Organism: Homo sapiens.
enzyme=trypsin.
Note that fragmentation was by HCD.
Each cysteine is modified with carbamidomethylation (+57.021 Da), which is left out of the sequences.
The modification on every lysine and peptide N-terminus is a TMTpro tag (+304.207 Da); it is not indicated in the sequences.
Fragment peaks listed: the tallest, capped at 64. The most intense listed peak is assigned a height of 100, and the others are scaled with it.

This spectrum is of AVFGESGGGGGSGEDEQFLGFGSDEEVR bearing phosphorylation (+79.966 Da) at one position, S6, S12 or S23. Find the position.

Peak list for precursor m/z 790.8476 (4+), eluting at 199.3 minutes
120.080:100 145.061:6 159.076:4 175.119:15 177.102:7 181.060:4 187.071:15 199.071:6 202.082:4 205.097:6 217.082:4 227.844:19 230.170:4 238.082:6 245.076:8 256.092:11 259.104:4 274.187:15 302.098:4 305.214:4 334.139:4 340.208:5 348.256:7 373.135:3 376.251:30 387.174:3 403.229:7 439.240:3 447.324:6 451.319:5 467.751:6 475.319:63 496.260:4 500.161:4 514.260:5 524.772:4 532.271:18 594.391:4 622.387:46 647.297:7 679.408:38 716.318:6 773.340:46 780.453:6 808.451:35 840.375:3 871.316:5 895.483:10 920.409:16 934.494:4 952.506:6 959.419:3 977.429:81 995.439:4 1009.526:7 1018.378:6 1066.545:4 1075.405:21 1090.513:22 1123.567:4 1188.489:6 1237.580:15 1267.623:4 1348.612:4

S23 is the site: AVFGESGGGGGSGEDEQFLGFGS[Phospho]DEEVR. Take y8 at 1018.378, y9 at 1075.405 and y10 at 1188.489: this evidence fits S23 and not S12. Judged by b6 at 895.483, b8 at 1009.526 and y9 at 1075.405, the fit is to S23 and not to S6.

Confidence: 99%
Fragment ions:
  120.080 immonium F
  145.061 internal SG
  159.076 internal GE-CO
  175.119 y1
  177.102 internal FG-CO
  187.071 internal GE
  199.071 internal ES-H2O
  202.082 internal SGG
  205.097 internal FG
  217.082 internal ES
  245.076 internal ED
  259.104 internal SGGG
  274.187 y2
  302.098 internal GED
  305.214 tag ion
  334.139 internal FGE
  348.256 a1
  373.135 internal DEQ
  376.251 b1
  387.174 y7-H3PO4^2
  403.229 y3
  447.324 a2
  475.319 b2
  514.260 y4-H2O
  532.271 y4
  594.391 a3
  622.387 b3
  647.297 y5
  679.408 b4
  716.318 y6-H3PO4
  773.340 y7-H3PO4
  780.453 a5
  808.451 b5
  871.316 y7
  895.483 b6
  920.409 y8-H3PO4
  934.494 b7-H2O
  952.506 b7
  977.429 y9-H3PO4
  1009.526 b8
  1018.378 y8
  1066.545 b9
  1075.405 y9
  1090.513 y10-H3PO4
  1123.567 b10
  1188.489 y10
  1237.580 y11-H3PO4
  1267.623 b12